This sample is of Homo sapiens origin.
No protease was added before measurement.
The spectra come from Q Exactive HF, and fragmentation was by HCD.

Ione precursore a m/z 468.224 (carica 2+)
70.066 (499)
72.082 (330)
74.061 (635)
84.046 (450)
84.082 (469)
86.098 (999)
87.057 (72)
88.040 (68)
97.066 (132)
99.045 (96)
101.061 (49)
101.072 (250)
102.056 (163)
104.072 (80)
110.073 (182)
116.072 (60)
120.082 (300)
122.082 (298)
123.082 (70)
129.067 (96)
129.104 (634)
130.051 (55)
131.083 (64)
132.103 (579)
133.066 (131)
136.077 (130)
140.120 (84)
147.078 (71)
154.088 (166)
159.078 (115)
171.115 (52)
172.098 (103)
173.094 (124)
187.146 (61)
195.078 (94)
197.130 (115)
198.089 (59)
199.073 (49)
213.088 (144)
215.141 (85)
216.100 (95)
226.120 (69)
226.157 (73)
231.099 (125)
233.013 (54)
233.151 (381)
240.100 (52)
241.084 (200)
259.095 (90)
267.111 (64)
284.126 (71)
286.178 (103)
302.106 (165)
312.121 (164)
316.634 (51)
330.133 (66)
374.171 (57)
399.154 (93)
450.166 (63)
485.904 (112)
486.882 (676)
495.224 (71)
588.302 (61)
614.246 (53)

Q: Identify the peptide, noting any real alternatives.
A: EEASSQATL
Probability: 99%
Close rivals: n/a

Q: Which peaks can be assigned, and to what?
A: 132.103: y(1), 233.151: y(2), 259.095: b(2), 330.133: b(3), 215.141: y(2)-H2O, 286.178: y(3)-H2O, 588.302: y(6)-H2O, 241.084: b(2)-H2O, 312.121: b(3)-H2O, 399.154: b(4)-H2O, 614.246: b(6)-H2O, 102.056: a(1), 231.099: a(2), 374.171: internal ASSQ, 74.061: Imm-T, 84.046: Imm-E-H2O, 86.098: Imm-L/I, 101.072: Imm-Q

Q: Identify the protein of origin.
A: Fanconi anemia group I protein (FANCI, Q9NVI1), residues 1117 to 1125.